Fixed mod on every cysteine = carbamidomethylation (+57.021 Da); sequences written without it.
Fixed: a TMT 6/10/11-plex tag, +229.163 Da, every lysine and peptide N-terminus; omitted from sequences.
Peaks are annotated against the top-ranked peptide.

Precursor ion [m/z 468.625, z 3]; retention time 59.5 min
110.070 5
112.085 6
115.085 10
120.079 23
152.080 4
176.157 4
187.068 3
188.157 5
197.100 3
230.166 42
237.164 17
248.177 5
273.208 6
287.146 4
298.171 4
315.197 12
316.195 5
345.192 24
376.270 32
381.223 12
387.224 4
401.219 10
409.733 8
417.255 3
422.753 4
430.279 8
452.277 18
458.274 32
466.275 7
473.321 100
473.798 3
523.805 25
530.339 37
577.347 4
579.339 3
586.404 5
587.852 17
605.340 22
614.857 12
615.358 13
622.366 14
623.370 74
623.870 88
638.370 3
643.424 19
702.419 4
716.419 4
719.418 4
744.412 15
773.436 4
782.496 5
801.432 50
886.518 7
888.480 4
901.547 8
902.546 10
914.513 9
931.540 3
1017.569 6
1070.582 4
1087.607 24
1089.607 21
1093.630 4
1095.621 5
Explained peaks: immonium R-NH3 at 112.085, immonium F at 120.079, whole tag at 230.166, y2++ at 237.164, b1 at 345.192, y1 at 376.270, b4++ at 381.223, b5-NH3++ at 401.219, b5++ at 409.733, int. LFR at 417.255, a2 at 430.279, b2 at 458.274, b6++ at 466.275, y2 at 473.321, y6++ at 473.798, y7++ at 530.339, a3 at 577.347, y3 at 586.404, b3 at 605.340, y4 at 643.424, b4-NH3 at 744.412, y5-NH3 at 782.496, b5-NH3 at 801.432, b6-NH3 at 914.513, b6 at 931.540
First choice: DLFRGLPK
Probability correct: 0.99
Share of listed intensity explained: 52%; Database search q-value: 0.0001; Neutral mass: 1402.853 Da; Residues whose order the peaks leave open: none

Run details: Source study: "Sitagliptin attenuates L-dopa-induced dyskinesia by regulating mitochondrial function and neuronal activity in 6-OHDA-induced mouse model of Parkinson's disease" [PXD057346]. Origin (species): Mus musculus. Striatal proteins digested on S-Trap with trypsin/LysC, TMT 11-plex labelled, pooled, high-pH reversed-phase fractionated into 24 fractions; nanoLC on C18 with Orbitrap Exploris 240 plus FAIMS Pro (CV -45/-60), HCD MS/MS. Sample details: run type: fraction series; material: striatum; mixed conditions: vehicle + L-dopa and sitagliptin + L-dopa; fraction: fraction 01. enzyme=trypsin. Instrument: Orbitrap Exploris 240 (fragmentation by HCD).